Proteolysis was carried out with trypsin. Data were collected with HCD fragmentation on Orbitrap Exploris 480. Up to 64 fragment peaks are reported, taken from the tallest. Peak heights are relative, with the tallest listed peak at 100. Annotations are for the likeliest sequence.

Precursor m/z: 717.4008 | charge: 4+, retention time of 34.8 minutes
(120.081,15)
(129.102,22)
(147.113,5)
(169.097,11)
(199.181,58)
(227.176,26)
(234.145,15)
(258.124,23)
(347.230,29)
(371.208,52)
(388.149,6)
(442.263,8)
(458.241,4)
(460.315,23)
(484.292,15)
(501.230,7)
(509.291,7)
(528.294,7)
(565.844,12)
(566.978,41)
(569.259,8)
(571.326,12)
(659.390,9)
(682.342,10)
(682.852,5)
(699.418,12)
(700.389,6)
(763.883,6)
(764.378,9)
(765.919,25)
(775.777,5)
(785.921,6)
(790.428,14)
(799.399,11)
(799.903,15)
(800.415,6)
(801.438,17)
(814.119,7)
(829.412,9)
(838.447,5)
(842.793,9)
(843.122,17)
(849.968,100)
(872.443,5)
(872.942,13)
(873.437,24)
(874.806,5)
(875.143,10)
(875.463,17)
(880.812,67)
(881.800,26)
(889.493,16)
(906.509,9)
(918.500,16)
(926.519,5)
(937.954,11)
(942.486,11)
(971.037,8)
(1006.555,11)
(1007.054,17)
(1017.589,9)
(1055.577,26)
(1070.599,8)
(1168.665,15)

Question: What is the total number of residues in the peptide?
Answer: It has 27 residues.

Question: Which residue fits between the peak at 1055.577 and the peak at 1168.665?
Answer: Measured gap 113.088 versus residue mass 113.084: a match to leucine or isoleucine (L/I).

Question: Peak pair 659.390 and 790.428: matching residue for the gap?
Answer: The difference is 131.038, which corresponds to methionine (M), residue mass 131.040.

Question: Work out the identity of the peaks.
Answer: 147.11 y1 +K | 659.39 y6 | 790.43 y7 +M | 889.49 y8 +V | 1017.59 y9 +K | 509.29 y9++ | 565.84 y10++ +I | 765.92 y14++ | 801.44 y15++ +A | 849.97 y16++ +P | 566.98 y16+++ | 906.51 y17++ +I | 971.04 y18++ +E | 1006.56 y19++ +A | 1070.60 y20++ +K | 842.79 y24+++ | 880.81 y25+++ +N | 918.50 y26+++ +L | 227.18 b2 +LL | 926.52 b9 | 1055.58 b10 +E | 528.29 b10++ | 1168.67 b11 +I | 129.10 y1-H2O | 199.18 a2 | 169.10 int(PA) | 388.15 int(NSDA) | 569.26 int(PAVGED) | 843.12 y24+++ M+1 | 1007.05 y19++ M+1

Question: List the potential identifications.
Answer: LLNSDALKAEIPAVGEDIKVMGLREGK (very high, 99%)

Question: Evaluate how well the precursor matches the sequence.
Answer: Calculated m/z: 717.3981; error: +3.7 ppm.